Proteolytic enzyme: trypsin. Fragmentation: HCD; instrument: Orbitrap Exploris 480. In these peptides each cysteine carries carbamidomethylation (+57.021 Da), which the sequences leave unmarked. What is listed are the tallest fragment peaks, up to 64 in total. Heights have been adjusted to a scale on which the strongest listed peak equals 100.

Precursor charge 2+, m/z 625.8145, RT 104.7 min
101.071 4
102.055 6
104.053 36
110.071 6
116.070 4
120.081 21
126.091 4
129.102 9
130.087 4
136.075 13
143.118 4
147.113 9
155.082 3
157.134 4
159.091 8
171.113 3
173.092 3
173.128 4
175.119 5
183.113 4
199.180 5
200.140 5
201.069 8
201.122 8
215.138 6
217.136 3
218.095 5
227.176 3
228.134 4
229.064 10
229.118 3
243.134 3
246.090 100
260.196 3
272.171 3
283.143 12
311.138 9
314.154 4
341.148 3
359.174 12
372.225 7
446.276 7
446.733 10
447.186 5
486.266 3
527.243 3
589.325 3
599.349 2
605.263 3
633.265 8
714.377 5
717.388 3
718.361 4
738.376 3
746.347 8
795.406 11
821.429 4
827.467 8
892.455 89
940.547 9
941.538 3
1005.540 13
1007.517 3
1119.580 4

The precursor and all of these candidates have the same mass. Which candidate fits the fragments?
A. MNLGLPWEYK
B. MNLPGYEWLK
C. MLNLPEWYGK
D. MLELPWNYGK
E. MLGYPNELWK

Pick B, MNLPGYEWLK.

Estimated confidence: 99%
Assigned peaks: 147.113 is y1, 260.196 is y2, 446.276 is y3, 738.376 is y5, 795.406 is y6, 892.455 is y7, 446.733 is y7++, 1005.540 is y8, 1119.580 is y9, 246.090 is b2, 359.174 is b3, 129.102 is y1-H2O, 130.087 is y1-NH3, 229.064 is b2-NH3, 218.095 is a2, 155.082 is int. PG, 200.140 is int. NL-CO, 228.134 is int. NL, 447.186 is int. PGYE, 633.265 is int. PGYEW, 746.347 is int. PGYEWL, 102.055 is immonium E, 104.053 is immonium M, 136.075 is immonium Y, 159.091 is immonium W